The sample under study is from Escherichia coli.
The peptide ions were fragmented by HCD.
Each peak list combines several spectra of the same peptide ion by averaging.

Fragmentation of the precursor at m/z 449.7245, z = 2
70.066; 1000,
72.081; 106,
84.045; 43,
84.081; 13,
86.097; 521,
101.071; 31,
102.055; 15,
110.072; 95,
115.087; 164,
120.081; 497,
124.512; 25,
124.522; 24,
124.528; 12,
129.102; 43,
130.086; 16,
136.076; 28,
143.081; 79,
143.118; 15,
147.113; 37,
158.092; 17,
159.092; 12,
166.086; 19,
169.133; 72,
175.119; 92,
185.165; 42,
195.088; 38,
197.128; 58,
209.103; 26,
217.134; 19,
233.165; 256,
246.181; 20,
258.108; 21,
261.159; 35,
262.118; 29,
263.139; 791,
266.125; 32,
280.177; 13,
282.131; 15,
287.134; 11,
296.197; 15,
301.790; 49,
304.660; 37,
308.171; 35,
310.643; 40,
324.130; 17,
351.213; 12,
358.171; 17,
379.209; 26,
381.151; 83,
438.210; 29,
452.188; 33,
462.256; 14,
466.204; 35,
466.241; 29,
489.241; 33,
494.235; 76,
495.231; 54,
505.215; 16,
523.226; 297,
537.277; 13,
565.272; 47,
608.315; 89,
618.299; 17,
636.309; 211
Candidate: AADAHGIPF - near certain
Modifications: none | Calculated monoisotopic mass: 897.4345 Da | Protein: L-lactate dehydrogenase (lldD, P33232) | Protein positions: 95-103
Fragment matches: 166.09 y1, 263.14 y2, 143.08 b2, 258.11 b3, 466.20 b5, 523.23 b6, 262.12 b6++, 636.31 b7, 505.22 b6-H2O, 618.30 b7-H2O, 115.09 a2, 438.21 a5, 495.23 a6, 608.32 a7, 195.09 int HG, 209.10 int AH, 266.13 int AHG, 308.17 int HGI, 324.13 int DAH, 379.21 int AHGI, 381.15 int DAHG, 70.07 immonium P, 86.10 immonium L/I, 110.07 immonium H, 120.08 immonium F